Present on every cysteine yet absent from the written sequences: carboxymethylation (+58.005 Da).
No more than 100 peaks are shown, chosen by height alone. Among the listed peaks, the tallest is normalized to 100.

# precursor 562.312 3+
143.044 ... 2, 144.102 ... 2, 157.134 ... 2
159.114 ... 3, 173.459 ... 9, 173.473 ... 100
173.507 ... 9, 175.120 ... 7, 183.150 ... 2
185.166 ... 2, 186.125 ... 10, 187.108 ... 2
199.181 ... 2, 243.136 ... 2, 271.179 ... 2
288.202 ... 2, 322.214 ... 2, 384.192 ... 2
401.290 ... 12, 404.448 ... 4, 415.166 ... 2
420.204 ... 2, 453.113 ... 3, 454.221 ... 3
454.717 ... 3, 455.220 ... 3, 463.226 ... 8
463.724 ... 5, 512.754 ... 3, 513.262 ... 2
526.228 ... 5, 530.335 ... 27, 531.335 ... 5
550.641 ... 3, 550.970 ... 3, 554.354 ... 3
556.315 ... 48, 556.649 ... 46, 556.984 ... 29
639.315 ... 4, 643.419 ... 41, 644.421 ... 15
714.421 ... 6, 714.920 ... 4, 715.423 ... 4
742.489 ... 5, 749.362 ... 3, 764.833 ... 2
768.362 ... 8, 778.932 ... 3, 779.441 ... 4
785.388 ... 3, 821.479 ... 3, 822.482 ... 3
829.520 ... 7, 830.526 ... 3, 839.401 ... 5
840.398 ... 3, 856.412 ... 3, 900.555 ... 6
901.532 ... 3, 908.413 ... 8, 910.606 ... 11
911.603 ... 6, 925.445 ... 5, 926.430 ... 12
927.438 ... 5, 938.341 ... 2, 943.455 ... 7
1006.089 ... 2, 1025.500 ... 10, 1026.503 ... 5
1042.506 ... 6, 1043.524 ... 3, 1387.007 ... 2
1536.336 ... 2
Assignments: 159.114 = int SV-28 | 175.120 = y1 | 187.108 = int SV | 243.136 = int LE | 271.179 = y2-17 | 288.202 = y2 | 322.214 = y5^2 | 384.192 = b6-18^2 | 401.290 = y3 | 420.204 = b7-17^2 | 463.226 = b8-18^2 | 463.724 = b8-18^2 M+1 | 512.754 = b9-18^2 | 526.228 = b4-17 | 530.335 = y4 | 531.335 = y4 M+1 | 556.315 = p-18^3 | 556.649 = p-18^3 M+1 | 556.984 = p-18^3 M+2 | 639.315 = b5-17 | 643.419 = y5 | 644.421 = y5 M+1 | 714.421 = y12^2 | 714.920 = y12^2 M+1 | 715.423 = y12^2 M+2 | 742.489 = y6 | 768.362 = b6-17 | 778.932 = y13^2 | 785.388 = b6 | 829.520 = y7 | 830.526 = y7 M+1 | 839.401 = b7-17 | 840.398 = b7-17 M+1 | 856.412 = b7 | 900.555 = y8 | 925.445 = b8-18 | 926.430 = b8-17 | 927.438 = b8-17 M+1 | 943.455 = b8 | 1025.500 = b9-17 | 1026.503 = b9-17 M+1 | 1042.506 = b9
Rank 1: QEERLEASVLELLR
Certainty: very high
Other contenders: none
Modified residues: none | Chemical formula: C72H125N21O25 | Calculated mass: 1683.9155 Da | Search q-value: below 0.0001 | Residues the ladder does not order: E3-E6

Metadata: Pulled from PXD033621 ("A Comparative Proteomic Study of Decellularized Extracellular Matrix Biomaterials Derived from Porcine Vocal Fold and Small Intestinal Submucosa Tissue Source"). Sample: Sus scrofa. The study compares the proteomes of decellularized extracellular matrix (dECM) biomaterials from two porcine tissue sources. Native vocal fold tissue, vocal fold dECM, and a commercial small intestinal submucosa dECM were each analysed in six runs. Conditions of this sample: material: vocal fold; treatment: decellularized. Protein cleavage by trypsin. Instrument of acquisition: Orbitrap Fusion.